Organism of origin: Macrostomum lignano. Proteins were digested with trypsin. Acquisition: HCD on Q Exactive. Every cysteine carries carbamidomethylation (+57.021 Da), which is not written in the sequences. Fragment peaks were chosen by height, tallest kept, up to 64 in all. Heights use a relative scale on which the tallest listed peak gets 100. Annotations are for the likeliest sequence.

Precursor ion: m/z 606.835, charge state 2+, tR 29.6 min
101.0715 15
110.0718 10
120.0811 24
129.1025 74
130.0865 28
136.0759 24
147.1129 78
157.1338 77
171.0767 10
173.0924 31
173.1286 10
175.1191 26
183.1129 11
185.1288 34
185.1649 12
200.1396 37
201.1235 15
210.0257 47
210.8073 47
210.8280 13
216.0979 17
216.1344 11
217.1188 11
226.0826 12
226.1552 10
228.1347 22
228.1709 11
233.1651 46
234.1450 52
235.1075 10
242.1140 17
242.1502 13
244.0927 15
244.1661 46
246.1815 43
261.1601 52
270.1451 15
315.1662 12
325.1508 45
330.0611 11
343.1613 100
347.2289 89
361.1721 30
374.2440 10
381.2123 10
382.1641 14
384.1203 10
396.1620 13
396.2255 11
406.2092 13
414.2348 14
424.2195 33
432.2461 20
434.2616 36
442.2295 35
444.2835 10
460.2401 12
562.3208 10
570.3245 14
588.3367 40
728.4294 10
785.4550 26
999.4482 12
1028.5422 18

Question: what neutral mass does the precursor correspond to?
That works out to 1211.655 Da: (m/z − 1.00728) × 2.

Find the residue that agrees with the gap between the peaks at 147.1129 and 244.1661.
Gap: 97.0532 | Match: proline (P) | Residue mass: 97.0528

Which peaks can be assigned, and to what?
m/z 147.1129: y1 +K
m/z 244.1661: y2 +P
m/z 444.2835: y4 +SL
m/z 728.4294: y7 +GVQ
m/z 785.4550: y8 +G
m/z 1028.5422: y10 +NE
m/z 185.1288: b2 +AL
m/z 129.1025: y1-H2O
m/z 130.0865: y1-NH3
m/z 226.1552: y2-H2O
m/z 157.1338: a2
m/z 101.0715: immonium Q

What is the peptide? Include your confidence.
ALNEGGVQSLPK - very high, 99%

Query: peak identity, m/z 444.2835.
The m/z 444.2835 peak is y4, meaning the last 4 residues (SLPK), charge 1+.

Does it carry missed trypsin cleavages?
None.